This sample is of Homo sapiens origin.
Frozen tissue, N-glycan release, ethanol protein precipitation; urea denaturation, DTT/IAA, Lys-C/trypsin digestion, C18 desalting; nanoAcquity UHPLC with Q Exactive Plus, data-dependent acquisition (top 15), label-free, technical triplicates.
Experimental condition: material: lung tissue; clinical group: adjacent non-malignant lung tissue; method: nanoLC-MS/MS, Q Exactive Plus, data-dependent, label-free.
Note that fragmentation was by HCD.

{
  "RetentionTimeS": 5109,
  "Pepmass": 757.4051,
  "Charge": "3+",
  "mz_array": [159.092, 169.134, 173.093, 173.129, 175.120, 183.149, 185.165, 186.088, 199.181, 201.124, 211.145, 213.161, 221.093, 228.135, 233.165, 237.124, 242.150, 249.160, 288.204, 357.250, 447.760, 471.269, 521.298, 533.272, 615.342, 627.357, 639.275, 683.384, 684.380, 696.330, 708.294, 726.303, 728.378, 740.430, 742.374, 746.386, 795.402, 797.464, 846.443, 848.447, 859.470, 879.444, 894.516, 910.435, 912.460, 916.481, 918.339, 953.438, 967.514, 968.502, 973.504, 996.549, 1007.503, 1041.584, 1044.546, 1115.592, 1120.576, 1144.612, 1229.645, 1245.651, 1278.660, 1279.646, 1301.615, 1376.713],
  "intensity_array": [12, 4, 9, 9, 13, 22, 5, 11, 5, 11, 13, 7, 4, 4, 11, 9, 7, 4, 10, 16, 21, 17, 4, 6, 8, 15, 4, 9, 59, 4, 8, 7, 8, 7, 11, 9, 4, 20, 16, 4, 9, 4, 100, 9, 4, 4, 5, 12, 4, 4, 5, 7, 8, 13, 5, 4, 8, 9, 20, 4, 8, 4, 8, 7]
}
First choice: YGAAGLGGVLGGAGQFPLGGVAARPG
Match confidence: near certain, 99%
Runners-up: none close
Modified residues: none
Calculated mass: 2269.1967 Da
Bonds covered: 14 of 25
From protein: Elastin (ELN, P15502)
Position in protein: 739-764
Protein's organism: Homo sapiens
Stretches of unproven order: Y1-G2, A3-L6, G7-V9, G14-Q15, G20-V21, A22-R24, P25-G26
What each peak is:
| m/z | ion |
|---|---|
| 173.093 | y(2)+ |
| 471.269 | y(5)+ |
| 627.357 | y(7)+ |
| 684.380 | y(8)+ |
| 797.464 | y(9)+ |
| 894.516 | y(10)+ |
| 447.760 | y(10)++ |
| 1041.584 | y(11)+ |
| 521.298 | y(11)++ |
| 221.093 | b(2)+ |
| 533.272 | b(6)+ |
| 746.386 | b(9)+ |
| 859.470 | b(10)+ |
| 916.481 | b(11)+ |
| 973.504 | b(12)+ |
| 1044.546 | b(13)+ |
| 1229.645 | b(15)+ |
| 1376.713 | b(16)+ |
| 728.378 | b(9)-H2O+ |
| 183.149 | PL-CO internal |
| 185.165 | VL-CO internal |
| 186.088 | GQ internal |
| 211.145 | PL internal |
| 213.161 | VL internal |
| 228.135 | GLG internal |
| 242.150 | AGL internal |